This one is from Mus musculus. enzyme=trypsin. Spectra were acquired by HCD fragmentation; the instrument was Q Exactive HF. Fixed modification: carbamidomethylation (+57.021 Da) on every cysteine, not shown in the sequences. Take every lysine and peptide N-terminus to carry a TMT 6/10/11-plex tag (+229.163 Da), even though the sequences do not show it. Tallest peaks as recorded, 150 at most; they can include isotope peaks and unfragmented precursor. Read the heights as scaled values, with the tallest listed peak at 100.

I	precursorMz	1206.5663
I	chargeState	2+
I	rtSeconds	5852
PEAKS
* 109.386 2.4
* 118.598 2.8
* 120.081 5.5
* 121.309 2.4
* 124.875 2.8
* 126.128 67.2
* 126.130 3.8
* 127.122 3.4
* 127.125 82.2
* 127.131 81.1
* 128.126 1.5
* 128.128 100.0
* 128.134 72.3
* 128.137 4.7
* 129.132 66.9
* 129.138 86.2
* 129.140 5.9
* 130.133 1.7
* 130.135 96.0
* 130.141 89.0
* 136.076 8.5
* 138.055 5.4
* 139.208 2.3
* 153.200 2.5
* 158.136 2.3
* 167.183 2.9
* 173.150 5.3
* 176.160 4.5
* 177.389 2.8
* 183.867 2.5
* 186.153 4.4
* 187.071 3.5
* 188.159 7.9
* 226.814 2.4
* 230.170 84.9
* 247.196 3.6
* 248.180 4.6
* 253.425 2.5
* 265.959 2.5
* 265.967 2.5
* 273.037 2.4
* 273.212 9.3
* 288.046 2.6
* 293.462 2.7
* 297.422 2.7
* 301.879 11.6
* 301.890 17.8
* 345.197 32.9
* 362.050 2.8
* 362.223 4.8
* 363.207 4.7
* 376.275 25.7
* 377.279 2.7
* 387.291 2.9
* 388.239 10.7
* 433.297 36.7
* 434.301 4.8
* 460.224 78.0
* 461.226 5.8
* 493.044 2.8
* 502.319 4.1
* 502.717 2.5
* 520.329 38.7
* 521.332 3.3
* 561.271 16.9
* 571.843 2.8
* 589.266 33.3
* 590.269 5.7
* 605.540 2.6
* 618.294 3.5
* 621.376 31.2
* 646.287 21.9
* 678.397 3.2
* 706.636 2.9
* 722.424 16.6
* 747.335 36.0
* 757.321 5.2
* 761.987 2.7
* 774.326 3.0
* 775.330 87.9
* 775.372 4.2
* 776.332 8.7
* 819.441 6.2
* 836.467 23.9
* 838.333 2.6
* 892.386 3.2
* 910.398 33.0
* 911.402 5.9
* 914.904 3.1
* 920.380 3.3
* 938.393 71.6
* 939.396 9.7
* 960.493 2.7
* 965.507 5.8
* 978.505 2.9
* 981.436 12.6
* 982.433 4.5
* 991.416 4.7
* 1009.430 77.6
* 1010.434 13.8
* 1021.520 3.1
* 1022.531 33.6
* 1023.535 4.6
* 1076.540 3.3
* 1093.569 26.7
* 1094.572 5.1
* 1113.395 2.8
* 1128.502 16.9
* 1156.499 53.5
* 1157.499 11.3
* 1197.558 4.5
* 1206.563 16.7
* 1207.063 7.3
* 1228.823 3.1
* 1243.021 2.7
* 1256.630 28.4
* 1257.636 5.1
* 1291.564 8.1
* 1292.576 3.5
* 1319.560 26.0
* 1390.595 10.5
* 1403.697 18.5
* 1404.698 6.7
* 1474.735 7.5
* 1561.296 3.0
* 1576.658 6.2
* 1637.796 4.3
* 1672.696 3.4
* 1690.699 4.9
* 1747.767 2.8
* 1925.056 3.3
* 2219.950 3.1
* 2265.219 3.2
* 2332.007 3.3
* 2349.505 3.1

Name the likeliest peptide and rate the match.
DDEGEYAFYAGENTTSGK (confidence 0.99)

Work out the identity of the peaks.
imm F (120.081), reporter (126.128), reporter (126.130), reporter (127.122), reporter (127.125), reporter (127.131), reporter (128.126), reporter (128.128), reporter (128.134), reporter (128.137), reporter (129.132), reporter (129.138), reporter (129.140), reporter (130.133), reporter (130.135), reporter (130.141), imm Y (136.076), internal EG (187.071), whole tag (230.170), b1 (345.197), y1 (376.275), y1 13C (377.279), y2 (433.297), y2 13C (434.301), b2 (460.224), b2 13C (461.226), y3-H2O (502.319), y3 (520.329), y3 13C (521.332), a3 (561.271), b3 (589.266), b3 13C (590.269), a4 (618.294), y4 (621.376), b4 (646.287), y5 (722.424), a5 (747.335), b5-H2O (757.321), b5 (775.330), b5 13C (776.332), y6-NH3 (819.441), y6 (836.467), a6 (910.398), a6 13C (911.402), b6-H2O (920.380), b6 (938.393), b6 13C (939.396), y7 (965.507), a7 (981.436), a7 13C (982.433), b7-H2O (991.416), b7 (1009.430), b7 13C (1010.434), y8 (1022.531), y8 13C (1023.535), y9-NH3 (1076.540), y9 (1093.569), y9 13C (1094.572), a8 (1128.502), b8 (1156.499), b8 13C (1157.499), p-H2O++ (1197.558), p++ (1206.563), p++ 13C (1207.063), y10 (1256.630), y10 13C (1257.636), a9 (1291.564), a9 13C (1292.576), b9 (1319.560), b10 (1390.595), y11 (1403.697), y11 13C (1404.698), y12 (1474.735), b12 (1576.658), y13 (1637.796), b13-H2O (1672.696), b13 (1690.699)

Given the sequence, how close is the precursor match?
m/z (calc) = 1206.5658; error = +0.4 ppm.

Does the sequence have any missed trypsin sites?
None present.

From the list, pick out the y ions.
y1, y2, y3, y4, y5, y6, y7, y8, y9, y10, y11, y12 and y13.